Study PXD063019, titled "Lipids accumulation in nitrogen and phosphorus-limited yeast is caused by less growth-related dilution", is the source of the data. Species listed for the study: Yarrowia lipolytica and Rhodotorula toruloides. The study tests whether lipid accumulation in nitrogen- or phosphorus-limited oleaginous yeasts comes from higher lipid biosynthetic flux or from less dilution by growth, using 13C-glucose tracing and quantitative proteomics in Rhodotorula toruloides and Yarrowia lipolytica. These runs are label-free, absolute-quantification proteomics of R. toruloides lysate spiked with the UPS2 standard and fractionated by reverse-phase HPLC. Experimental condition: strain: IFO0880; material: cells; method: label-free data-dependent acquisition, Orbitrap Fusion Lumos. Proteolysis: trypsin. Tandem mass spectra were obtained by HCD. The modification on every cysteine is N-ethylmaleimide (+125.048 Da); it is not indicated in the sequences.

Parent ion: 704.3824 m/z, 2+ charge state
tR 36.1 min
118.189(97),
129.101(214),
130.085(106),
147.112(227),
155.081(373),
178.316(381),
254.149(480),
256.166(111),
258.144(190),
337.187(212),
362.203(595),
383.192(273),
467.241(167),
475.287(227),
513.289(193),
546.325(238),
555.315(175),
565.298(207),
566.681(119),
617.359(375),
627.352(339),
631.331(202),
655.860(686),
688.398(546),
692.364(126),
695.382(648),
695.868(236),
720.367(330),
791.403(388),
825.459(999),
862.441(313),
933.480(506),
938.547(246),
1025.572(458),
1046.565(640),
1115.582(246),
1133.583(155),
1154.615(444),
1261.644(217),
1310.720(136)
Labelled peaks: y1-H2O 129.101, y1-NH3 130.085, y1 147.112, b2 155.081, b3 254.149, AAI internal 256.166, y2-NH3 258.144, y3 362.203, b4 383.192, b10++ 467.241, y4 475.287, y10++ 513.289, y5 546.325, b6-H2O 565.298, y6 617.359, y12++ 627.352, b13++ 631.331, y13++ 655.860, y7 688.398, precursor-H2O++ 695.382, precursor-NH3++ 695.868, b7 720.367, b8 791.403, y8 825.459, b9 862.441, b10 933.480, y9 938.547, y10 1025.572, b11 1046.565, b12-H2O 1115.582, b12 1133.583, y11 1154.615, b13 1261.644, y13 1310.720
Best hit: PGVESLHAAAISQK
Chance of being right: 99%
Could also be: none found
Modified residues: none
Elemental formula: C61H102N18O20
Calculated mass: 1406.7518 Da
Mass error: -1.1 ppm
Matched intensity: 91%
Backbone bonds with an ion: 13 of 13
Stretches of unproven order: none